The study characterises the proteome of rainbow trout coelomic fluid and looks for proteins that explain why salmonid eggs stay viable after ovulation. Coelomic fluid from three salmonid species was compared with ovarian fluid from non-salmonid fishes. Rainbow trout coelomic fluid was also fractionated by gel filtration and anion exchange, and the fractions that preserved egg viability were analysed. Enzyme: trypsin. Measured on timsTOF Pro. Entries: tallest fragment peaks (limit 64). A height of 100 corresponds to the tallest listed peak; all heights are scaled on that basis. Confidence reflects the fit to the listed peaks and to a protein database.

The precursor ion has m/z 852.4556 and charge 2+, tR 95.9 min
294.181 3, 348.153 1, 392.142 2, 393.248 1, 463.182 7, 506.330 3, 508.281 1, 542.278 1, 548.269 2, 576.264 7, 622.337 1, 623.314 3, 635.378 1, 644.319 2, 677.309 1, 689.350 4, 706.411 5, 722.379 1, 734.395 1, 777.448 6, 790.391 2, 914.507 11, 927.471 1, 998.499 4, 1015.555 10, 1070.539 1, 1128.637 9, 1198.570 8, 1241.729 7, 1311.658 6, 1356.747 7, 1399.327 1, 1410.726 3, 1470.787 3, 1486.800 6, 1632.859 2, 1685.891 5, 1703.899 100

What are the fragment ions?
294.181 y2, 393.248 y3, 506.330 y4, 635.378 y5, 706.411 y6, 777.448 y7, 914.507 y8, 1015.555 y9, 508.281 y9^2, 1128.637 y10, 1241.729 y11, 1356.747 y12, 1632.859 y14, 348.153 b3, 463.182 b4, 576.264 b5, 689.350 b6, 790.391 b7, 998.499 b9, 1198.570 b11, 1311.658 b12, 1410.726 b13, 734.395 y13-18^2, 548.269 a5, 1703.899 prec, 392.142 int. FED

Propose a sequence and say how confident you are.
AFEDILTHAAELVFK (99%)

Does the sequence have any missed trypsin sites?
None.